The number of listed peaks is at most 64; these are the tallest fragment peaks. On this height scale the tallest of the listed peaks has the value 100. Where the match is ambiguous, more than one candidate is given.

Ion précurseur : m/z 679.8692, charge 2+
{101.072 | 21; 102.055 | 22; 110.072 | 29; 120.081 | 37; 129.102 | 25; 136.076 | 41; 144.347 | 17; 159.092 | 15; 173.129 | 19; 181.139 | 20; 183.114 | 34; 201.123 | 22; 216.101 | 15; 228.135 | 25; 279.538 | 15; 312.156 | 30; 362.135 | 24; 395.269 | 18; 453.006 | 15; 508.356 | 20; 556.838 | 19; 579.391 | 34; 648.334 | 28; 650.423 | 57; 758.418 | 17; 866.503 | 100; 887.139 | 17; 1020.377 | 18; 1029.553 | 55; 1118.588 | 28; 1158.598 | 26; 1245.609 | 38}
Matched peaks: immonium E (102.055), immonium Y (136.076), a2 (173.129), y1 (181.139), b2-H2O (183.114), b2 (201.123), b3-H2O (312.156), y3 (395.269), y4 (508.356), y5 (579.391), y6 (650.423), y8 (866.503), y9 (1029.553), y10 (1158.598)
Possible sequences: {"ISEYSEAAITIR[Label:13C(6)]": "99%"}
Mods: a heavy SILAC label on R12
Elemental formula: C53[13C]6H97N15O21
Intensity explained: 55%
Cleavages seen: 8 of 11
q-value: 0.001
Precursor neutral mass: 1357.724 Da
Residues whose order the peaks leave open: I1-S2, S5-E6, T10-I11

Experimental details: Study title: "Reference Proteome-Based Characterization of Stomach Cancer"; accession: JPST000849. Organism: Homo sapiens. Sample conditions: strain: SNU-1; material: cells; health: stomach cancer; fraction: fraction 7. Enzymatic digestion was performed using trypsin. The instrument was Q Exactive, and the fragmentation method was HCD.